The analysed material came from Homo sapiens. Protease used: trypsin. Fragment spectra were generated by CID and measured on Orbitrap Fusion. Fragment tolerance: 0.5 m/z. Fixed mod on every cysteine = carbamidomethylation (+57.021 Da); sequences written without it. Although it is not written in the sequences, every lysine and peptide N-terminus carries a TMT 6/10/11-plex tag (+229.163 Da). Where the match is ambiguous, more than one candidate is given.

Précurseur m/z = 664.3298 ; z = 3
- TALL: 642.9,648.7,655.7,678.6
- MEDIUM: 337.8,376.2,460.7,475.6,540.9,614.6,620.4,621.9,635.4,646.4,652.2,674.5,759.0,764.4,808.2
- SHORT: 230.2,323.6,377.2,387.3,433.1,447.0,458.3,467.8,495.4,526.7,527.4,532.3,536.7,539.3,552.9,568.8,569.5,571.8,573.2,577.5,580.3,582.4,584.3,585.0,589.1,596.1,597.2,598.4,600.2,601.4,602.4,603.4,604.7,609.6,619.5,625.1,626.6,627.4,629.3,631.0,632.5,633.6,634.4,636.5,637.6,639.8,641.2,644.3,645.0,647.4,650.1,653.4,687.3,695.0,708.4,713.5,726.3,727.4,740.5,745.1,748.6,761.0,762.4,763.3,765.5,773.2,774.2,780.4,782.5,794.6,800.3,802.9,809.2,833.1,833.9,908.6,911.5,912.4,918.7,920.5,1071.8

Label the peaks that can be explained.
* 376.2 = y1 +K
* 635.4 = y3 +CV
* 764.4 = y4 +E
* 911.5 = y5 +F
* 609.6 = y7++ +FC
* 674.5 = b3 +CFH
* 337.8 = b3++
* 773.2 = b4 +V
* 387.3 = b4++
* 920.5 = b5 +F
* 460.7 = b5++
* 540.9 = b6++ +C
* 614.6 = b7++ +F
* 678.6 = b8++ +E
* 759.0 = b9++ +C
* 808.2 = b10++ +V
* 646.4 = a3
* 377.2 = y1 isotope
* 636.5 = y3 isotope
* 765.5 = y4 isotope
* 774.2 = b4 isotope
* 912.4 = y5 isotope

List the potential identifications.
CFHVFCFECVK
Confidence: confident, 99%

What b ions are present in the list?
b3, b4, b5, b6, b7, b8, b9 and b10.

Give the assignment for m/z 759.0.
Peak at m/z 759.0, assigned b9++: the first 9 residues (CFHVFCFEC), charge 2+.